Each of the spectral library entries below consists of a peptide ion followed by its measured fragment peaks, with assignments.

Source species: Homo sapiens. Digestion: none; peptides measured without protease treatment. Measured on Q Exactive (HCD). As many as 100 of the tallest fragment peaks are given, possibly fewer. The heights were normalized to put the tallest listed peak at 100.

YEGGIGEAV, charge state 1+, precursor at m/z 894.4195
70.066 11
71.050 8
72.082 11 imm(V)
73.066 29
75.045 13
81.034 4
84.081 7
86.097 26 imm(L/I)
97.072 6
102.055 4 imm(E)
103.039 4
104.071 16
110.072 8
113.060 4
113.096 4
120.081 7
122.081 21
127.039 4
129.055 7
129.091 9
129.102 18
131.070 11
131.107 5
132.102 6
134.081 4
136.076 23 imm(Y)
145.050 5
145.086 6
147.102 84
149.081 10
158.081 11
171.101 11
183.065 11
187.071 6
189.123 6 y(2)
201.075 7
201.089 5
203.127 6
219.086 10
221.138 4
228.134 7 internal-GGI
242.113 5
244.093 6 internal-EGG
255.122 9
258.109 10 internal-GEA
265.119 7 a(2)
291.144 10
293.113 17 b(2)
300.155 5 y(3)-18
311.134 4
311.172 7
329.146 6
329.182 5
339.166 10
347.170 5
350.135 7 b(3)
357.176 15 y(4)-18
361.178 4
364.155 7
371.192 4 internal-IGEA
375.187 4 y(4)
382.171 8
386.204 4
396.188 11
400.181 9
407.155 22 b(4)
414.197 12
418.199 5
457.236 4
475.219 7
485.235 9
488.272 7 y(5)
491.223 5
492.245 36 a(5)
512.785 4
513.267 7
520.241 15 b(5)
525.232 6
531.278 100
532.288 11
543.242 4
549.269 5 a(6)
559.254 6 b(6)-18
577.265 7 b(6)
578.255 8
593.220 4
602.313 11 y(7)
605.262 5
664.258 4
678.306 7 a(7)
681.403 5
688.292 11 b(7)-18
692.286 4
694.341 20
706.303 12 b(7)
749.345 6 a(8)
759.329 9 b(8)-18
763.325 5
777.337 9 b(8)
876.422 11
P(correct): 0.99

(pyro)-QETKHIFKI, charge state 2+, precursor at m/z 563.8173
84.045 9 a(1)
84.081 18 imm(K-17)
86.097 71 imm(L/I)
87.045 5
89.060 5
101.071 5 imm(Q)
102.055 11 imm(E)
104.071 15
110.072 24 imm(H)
120.081 76 imm(F)
122.081 11
129.102 100
131.070 6
132.102 23 y(1)
133.086 8
134.081 5
136.076 42
147.102 28
147.113 3
158.081 3
166.086 85
173.092 7
179.037 9
187.071 4
189.087 3
201.088 6
201.124 5
215.139 8
219.134 9
229.118 4
230.150 7
243.134 9
243.170 4 y(2)-17
249.124 7
251.150 5
260.197 27 y(2)
265.118 10
267.109 4
267.134 30
276.171 18
293.112 4
324.130 4
378.234 3
380.193 9
407.266 13 y(3)
416.189 6
420.224 3
422.251 8
422.585 4
433.181 8
443.779 5 y(7)^2+
453.171 5
457.708 4
471.704 3
480.708 4
484.210 5
485.223 3
498.270 54 b(8)^2+
507.278 24
519.731 4
520.241 4
520.351 5 y(4)
532.301 4
540.816 4
541.763 5
545.808 4
546.318 4
554.237 7
554.820 11
555.312 9
555.798 5
566.258 7
567.259 7
589.273 19 b(5)-18
601.328 4
601.828 4
602.340 3
607.284 6 b(5)
657.411 10 y(5)
668.307 3
692.373 5 a(6)
695.298 14
696.301 21
700.270 4
720.367 23 b(6)
754.350 4
797.349 4
830.362 3
831.375 8
839.442 7 a(7)
841.349 4
849.434 3 b(7)-18
858.356 10
859.363 29
867.436 34 b(7)
916.394 3
941.400 4
942.403 18
960.414 10
1013.546 5
P(correct): 0.98